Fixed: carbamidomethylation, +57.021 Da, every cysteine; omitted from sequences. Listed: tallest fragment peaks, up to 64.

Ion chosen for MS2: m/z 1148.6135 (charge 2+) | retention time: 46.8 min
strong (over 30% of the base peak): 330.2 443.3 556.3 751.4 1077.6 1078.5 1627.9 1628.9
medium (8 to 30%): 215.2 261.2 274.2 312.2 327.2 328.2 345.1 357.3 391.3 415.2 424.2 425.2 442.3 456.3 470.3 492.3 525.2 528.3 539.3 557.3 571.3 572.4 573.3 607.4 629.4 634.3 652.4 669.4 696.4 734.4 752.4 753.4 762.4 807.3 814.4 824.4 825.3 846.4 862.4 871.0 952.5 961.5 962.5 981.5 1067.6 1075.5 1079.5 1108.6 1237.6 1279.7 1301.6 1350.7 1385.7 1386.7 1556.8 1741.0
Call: NSQIIIPQAVLDELQSQASNK
Reliability: 90%
Could also be: none found
Mods: none | Elemental formula: C98H166N28O35 | Precursor mass error: +2.4 ppm | Matched intensity: 38% | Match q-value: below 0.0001 | From protein: PilT protein domain protein (Nmar_1054, A9A4H2) | Organism: Nitrosopumilus maritimus | Neutral mass: 2295.212 Da | Order not fixed by the main ion series: N1-Q3, P7-L14, S16-S19, N20-K21
Peak assignments: y15 (1627.9), b4 (443.3), b5 (556.3), y15 iso1 (1628.9), b3 (330.2), b6 (669.4), b6-NH3 (652.4), b5-NH3 (539.3), y2 (261.2), y6 (634.3), a5 (528.3), y16++ (871.0), b3-H2O (312.2), a4 (415.2), y13-NH3 (1385.7), y16 (1741.0), b5 iso1 (557.3), y7 (762.4), y15++ (814.4)

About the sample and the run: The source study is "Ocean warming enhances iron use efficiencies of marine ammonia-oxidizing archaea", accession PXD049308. The sample was prepared from Nitrosopumilus maritimus SCM1. Protein cleavage by trypsin. The instrument was Orbitrap Fusion. Fragments were measured at unit resolution, so match them within 0.5 m/z.